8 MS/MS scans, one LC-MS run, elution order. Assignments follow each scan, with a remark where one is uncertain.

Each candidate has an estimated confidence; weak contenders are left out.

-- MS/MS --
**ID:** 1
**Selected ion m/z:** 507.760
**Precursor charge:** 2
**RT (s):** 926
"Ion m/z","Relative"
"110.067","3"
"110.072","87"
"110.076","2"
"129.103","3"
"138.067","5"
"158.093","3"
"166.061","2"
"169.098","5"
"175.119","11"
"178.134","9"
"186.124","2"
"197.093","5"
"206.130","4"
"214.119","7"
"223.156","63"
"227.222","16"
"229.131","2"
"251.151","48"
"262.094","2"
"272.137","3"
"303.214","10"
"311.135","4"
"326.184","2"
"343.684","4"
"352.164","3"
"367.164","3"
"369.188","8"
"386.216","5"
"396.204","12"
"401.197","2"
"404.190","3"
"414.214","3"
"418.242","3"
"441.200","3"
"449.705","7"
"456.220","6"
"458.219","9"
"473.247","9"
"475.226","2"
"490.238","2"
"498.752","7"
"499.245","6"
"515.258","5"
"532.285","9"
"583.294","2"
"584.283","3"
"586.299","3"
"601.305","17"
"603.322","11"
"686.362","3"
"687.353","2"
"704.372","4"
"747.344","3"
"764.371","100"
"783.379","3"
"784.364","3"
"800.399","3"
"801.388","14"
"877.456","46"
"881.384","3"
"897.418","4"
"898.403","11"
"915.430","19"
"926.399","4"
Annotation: {"y6": 764.371, "imm H": 110.072, "a2": 223.156, "b2": 251.151, "y7": 877.456, "y5": 601.305, "b3-H2O": 396.204, "y1": 175.119, "y4": 473.247, "y3-NH3": 369.188, "parent-H2O++": 498.752, "parent-NH3++": 499.245, "y4-NH3": 456.220, "y3": 386.216, "y5-NH3": 584.283, "b3": 414.214, "y6-NH3": 747.344, "y2-NH3": 272.137, "y1-NH3": 158.093, "y5-H2O": 583.294}
Best match: HLYQSPNR
Conf.: almost certain
Not ruled out: nothing close
Formula: C44H67N15O13; Bond coverage: 6 of 7; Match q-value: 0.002; From protein: ELAV-like protein (elavl2, A0A2R8S0A2); Observed mass: 1013.505 Da

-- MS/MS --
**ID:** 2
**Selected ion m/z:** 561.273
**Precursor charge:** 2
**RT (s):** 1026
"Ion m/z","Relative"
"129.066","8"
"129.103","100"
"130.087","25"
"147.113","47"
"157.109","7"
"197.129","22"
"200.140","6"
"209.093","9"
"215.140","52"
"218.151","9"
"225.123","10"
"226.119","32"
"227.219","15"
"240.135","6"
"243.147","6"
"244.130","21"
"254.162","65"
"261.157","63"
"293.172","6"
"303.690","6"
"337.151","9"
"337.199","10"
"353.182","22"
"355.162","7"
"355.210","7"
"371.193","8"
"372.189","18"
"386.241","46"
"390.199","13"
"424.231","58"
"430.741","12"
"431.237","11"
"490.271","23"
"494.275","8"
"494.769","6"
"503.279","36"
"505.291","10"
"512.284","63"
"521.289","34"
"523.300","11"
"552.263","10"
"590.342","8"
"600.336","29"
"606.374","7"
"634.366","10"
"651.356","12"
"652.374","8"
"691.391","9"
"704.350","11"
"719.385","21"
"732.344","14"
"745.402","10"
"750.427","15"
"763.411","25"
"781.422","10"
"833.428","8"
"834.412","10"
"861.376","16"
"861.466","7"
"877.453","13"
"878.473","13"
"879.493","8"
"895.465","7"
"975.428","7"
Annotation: {"y1-H2O": 129.103, "b2": 254.162, "parent-H3PO4++": 512.284, "y2": 261.157, "b4-H3PO4": 424.231, "y1": 147.113, "y4": 503.279, "b5-H3PO4": 521.289, "y5": 600.336, "b7-H3PO4": 763.411, "y1-NH3": 130.087, "y2-NH3": 244.130, "y3-H2O": 372.189, "b6": 732.344, "y3": 390.199, "b8-H3PO4": 877.453, "a6": 704.350, "b3-H2O": 337.199, "parent-H2O++": 552.263, "b6-H3PO4": 634.366, "b8": 975.428, "b3": 355.210, "y2-H2O": 243.147}
Best match: RPTS(ph)PLENK
Conf.: almost certain
Not ruled out: nothing close
Formula: C44H77N14O18P; Bond coverage: 7 of 8; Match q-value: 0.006; From protein: Eukaryotic translation initiation factor 4E transporter isoform X1 (eif4enif1, A0AC58JRD3); Observed mass: 1120.531 Da

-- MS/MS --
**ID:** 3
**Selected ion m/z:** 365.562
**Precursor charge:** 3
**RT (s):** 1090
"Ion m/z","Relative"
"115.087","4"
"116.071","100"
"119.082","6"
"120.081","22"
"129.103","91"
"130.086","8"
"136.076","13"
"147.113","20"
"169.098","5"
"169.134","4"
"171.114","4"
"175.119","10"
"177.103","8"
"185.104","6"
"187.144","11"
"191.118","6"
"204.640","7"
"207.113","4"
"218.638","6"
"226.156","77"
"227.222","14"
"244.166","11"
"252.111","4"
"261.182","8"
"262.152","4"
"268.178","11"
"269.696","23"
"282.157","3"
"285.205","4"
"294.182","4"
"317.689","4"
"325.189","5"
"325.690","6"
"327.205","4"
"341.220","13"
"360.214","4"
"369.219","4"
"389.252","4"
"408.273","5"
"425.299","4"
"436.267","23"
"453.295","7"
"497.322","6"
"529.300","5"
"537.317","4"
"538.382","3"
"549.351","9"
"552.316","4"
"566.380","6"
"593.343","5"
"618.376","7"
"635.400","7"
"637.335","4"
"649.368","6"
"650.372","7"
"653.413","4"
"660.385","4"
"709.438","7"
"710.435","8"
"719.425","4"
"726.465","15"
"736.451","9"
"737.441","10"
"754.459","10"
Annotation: {"y1": 116.071, "y2-H2O": 226.156, "b4-NH3": 436.267, "a7": 726.465, "y3": 341.220, "b2-NH3": 268.178, "y2": 244.166, "b7": 754.459, "b7-H2O": 736.451, "b5-NH3": 549.351, "b4": 453.295, "b6-H2O": 635.400, "b4-NH3++": 218.638, "b5": 566.380, "y5": 529.300, "b7-NH3++": 369.219, "b2": 285.205, "b6": 653.413, "y3++": 171.114, "int(TPK)": 327.205, "a4": 425.299, "a5": 538.382}
Best match: KRPALSTPKP
Conf.: almost certain
Not ruled out: nothing close
Formula: C49H87N15O13; Bond coverage: 7 of 9; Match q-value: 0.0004; From protein: Nucleophosmin (npm1a, E7FCU0); Observed mass: 1093.664 Da

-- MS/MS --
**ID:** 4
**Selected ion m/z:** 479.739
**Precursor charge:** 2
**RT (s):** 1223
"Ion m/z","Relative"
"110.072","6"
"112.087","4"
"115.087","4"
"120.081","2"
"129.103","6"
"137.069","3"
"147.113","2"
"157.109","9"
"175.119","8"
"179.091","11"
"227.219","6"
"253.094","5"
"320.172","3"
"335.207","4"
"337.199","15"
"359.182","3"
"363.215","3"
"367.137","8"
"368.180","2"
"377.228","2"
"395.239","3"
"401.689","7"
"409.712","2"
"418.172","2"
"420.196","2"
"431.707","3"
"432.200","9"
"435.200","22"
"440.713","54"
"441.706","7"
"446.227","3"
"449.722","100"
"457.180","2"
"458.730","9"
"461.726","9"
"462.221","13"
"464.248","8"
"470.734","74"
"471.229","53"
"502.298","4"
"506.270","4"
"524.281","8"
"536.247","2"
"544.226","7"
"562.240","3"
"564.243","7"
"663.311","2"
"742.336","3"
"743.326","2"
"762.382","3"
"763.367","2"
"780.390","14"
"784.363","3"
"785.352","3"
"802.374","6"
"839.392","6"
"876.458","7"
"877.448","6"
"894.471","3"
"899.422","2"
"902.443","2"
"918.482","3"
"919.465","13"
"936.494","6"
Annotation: nothing assigned
Best match: no peptide assigned
Observed mass: 957.463 Da

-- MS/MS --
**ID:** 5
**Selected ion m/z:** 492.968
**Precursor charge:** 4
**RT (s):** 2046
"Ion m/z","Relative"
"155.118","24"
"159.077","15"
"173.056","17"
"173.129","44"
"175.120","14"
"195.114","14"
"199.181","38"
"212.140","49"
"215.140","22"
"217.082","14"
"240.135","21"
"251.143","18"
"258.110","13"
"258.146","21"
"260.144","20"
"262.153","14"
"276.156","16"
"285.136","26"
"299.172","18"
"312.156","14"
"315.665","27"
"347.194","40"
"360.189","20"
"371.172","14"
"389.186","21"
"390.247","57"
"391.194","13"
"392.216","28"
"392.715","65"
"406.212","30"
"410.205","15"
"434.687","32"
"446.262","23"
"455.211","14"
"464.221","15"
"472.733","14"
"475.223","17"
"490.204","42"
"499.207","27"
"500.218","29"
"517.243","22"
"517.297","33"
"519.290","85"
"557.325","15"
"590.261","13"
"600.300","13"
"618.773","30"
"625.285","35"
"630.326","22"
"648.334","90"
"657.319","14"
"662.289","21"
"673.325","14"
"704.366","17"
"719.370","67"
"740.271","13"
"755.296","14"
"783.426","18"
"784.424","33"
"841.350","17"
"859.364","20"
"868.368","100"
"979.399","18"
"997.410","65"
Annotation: {"y7": 868.368, "y5": 648.334, "y4": 519.290, "y6": 719.370, "y8": 997.410, "y3": 390.247, "y8-H2O++": 490.204, "y7++": 434.687, "y11++": 618.773, "b4-NH3": 500.218, "y5-H2O++": 315.665, "y8++": 499.207, "y5-H2O": 630.326, "b4": 517.243, "y12++": 662.289, "b3": 389.186, "int(GS[-18.0106]L)": 240.135, "y6++": 360.189, "b2": 260.144, "b8": 859.364, "y4-H2O++": 251.143, "y8-H2O": 979.399, "b8-H2O": 841.350, "int(ES)": 217.082, "int(S[-18.0106]LE)": 312.156, "b3-H2O": 371.172, "y10++": 590.261, "int(EQ)": 258.110}
Best match: KMEQESGS[-18.0106]LEC[+45.9877]AEESRK
Conf.: about even
Not ruled out: nothing close
Observed mass: 1967.843 Da

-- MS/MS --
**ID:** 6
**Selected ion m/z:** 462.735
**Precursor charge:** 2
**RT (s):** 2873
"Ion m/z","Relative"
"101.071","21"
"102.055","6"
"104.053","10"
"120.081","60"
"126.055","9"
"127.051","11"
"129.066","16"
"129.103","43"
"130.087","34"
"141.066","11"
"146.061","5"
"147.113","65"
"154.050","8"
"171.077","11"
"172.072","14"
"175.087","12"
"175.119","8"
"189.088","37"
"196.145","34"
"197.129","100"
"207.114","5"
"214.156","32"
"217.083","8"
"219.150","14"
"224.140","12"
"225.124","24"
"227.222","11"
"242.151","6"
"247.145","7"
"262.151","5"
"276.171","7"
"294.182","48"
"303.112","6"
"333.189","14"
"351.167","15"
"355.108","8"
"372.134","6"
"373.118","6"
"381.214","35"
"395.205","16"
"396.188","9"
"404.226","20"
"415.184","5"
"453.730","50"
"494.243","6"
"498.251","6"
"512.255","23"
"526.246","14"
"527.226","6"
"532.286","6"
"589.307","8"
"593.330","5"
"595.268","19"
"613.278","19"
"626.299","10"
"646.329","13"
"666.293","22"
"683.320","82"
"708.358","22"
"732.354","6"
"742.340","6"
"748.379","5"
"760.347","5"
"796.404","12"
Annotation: {"y6": 683.320, "y1": 147.113, "imm F": 120.081, "parent-H2O++": 453.730, "y2": 294.182, "y1-H2O": 129.103, "y3": 381.214, "y1-NH3": 130.087, "a2": 214.156, "b2-NH3": 225.124, "y4": 512.255, "y6-NH3": 666.293, "a1": 101.071, "b6-H2O": 613.278, "b4-H2O": 395.205, "b5-H2O": 526.246, "int(GN)": 172.072, "b2-H2O": 224.140, "y7": 796.404, "imm M": 104.053, "y5": 626.299, "b4-NH3": 396.188, "y2-H2O": 276.171, "b2": 242.151, "int(GNM)": 303.112, "y4-H2O": 494.243, "b5-NH3": 527.226, "b7-H2O": 760.347}
Best match: QLGNMSFK
Conf.: almost certain
Not ruled out: nothing close
Formula: C40H65N11O12S; Bond coverage: 7 of 7; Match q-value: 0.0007; Observed mass: 923.455 Da

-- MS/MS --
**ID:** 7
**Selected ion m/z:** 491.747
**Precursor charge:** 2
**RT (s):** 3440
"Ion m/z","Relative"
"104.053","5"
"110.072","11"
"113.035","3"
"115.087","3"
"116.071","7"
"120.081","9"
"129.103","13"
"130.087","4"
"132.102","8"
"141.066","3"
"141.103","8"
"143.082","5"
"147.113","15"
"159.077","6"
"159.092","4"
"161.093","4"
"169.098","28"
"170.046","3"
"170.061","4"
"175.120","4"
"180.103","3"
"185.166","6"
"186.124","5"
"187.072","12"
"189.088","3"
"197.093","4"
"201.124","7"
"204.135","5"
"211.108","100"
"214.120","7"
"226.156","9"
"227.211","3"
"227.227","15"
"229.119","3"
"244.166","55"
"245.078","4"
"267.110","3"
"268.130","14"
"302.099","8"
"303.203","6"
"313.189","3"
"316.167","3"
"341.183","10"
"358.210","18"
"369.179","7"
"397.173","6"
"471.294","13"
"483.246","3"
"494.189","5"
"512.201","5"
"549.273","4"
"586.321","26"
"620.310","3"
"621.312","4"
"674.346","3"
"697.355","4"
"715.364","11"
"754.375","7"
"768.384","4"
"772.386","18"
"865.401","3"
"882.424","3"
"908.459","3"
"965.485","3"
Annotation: {"b2": 211.108, "y2": 244.166, "y5": 586.321, "y3": 358.210, "y7": 772.386, "y1": 147.113, "b3": 268.130, "y4": 471.294, "y1-H2O": 129.103, "int(GE)": 187.072, "y6": 715.364, "y3-NH3": 341.183, "y2-H2O": 226.156, "int(GED)": 302.099, "int(DI-CO)": 201.124, "a4": 369.179, "y7-H2O": 754.375, "b4": 397.173, "int(GE-CO)": 159.077, "b5": 512.201, "b5-H2O": 494.189, "int(ED)": 245.078, "y6-H2O": 697.355, "y1-NH3": 130.087, "int(DI)": 229.119}
Best match: LN(-nh3)GEDINPK
Conf.: more likely than not
Not ruled out: nothing close
Observed mass: 981.479 Da

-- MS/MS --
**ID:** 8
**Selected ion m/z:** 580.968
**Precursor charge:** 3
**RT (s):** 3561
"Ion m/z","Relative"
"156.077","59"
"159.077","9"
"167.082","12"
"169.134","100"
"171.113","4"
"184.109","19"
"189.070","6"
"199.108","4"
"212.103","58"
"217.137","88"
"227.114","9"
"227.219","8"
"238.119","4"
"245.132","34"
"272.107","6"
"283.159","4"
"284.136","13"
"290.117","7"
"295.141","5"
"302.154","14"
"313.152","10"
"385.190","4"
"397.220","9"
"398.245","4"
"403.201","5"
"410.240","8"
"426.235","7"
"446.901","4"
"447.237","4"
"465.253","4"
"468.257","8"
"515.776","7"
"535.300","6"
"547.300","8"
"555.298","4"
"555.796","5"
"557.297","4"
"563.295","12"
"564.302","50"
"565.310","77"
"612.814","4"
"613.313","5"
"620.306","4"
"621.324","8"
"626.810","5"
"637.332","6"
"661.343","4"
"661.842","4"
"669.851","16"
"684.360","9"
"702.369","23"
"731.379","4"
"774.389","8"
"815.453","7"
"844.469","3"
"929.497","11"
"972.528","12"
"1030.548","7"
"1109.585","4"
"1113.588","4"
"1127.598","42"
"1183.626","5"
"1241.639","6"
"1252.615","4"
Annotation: {"a2": 217.137, "y6": 565.310, "y1": 156.077, "int(PN)": 212.103, "y11++": 564.302, "y11": 1127.598, "b2": 245.132, "y7": 702.369, "int(PN-CO)": 184.109, "y13++": 669.851, "b3": 302.154, "y3": 284.136, "int(PTNIH)": 563.295, "y9": 929.497, "int(TPN)": 313.152, "y4": 397.220, "y2": 227.114, "int(GT)": 159.077, "int(PALGA)": 410.240, "y5": 468.257, "y12++": 621.324, "y10": 1030.548, "y8": 815.453, "int(MGT)": 290.117, "int(PTNI)": 426.235, "y10++": 515.776, "int(PNPTNI)": 637.332, "int(MG)": 189.070, "int(MGT-H2O)": 272.107, "y12": 1241.639, "b4": 403.201, "y11-H2O++ isotope": 555.796, "int(TPN-H2O)": 295.141, "y12-NH3++ isotope": 613.313, "int(LG)": 171.113, "y13-NH3++ isotope": 661.842, "y11-H2O": 1109.585, "y11-H2O++": 555.298, "y6++": 283.159, "y13-NH3++": 661.343, "int(TP)": 199.108, "b4-H2O": 385.190, "y9++": 465.253, "y12-NH3++": 612.814}
Best match: LMGTPNPTNIHPALGAH
Conf.: almost certain
Not ruled out: nothing close
Formula: C76H121N23O22S; Bond coverage: 15 of 16; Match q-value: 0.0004; From protein: RNA binding protein (rbpms2b, Q7ZUL7); Observed mass: 1739.882 Da

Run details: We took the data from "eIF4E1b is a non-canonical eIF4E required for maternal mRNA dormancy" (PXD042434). organism=Danio rerio. Anti-GFP agarose immunoprecipitation from oocyte or embryo lysates, on-bead tryptic digestion; nanoLC (PepMap C18, 120 min gradient) on Orbitrap Exploris 480 or Orbitrap Eclipse with FAIMS, data-dependent acquisition. The digestion used trypsin. MS2 fragmentation method: HCD.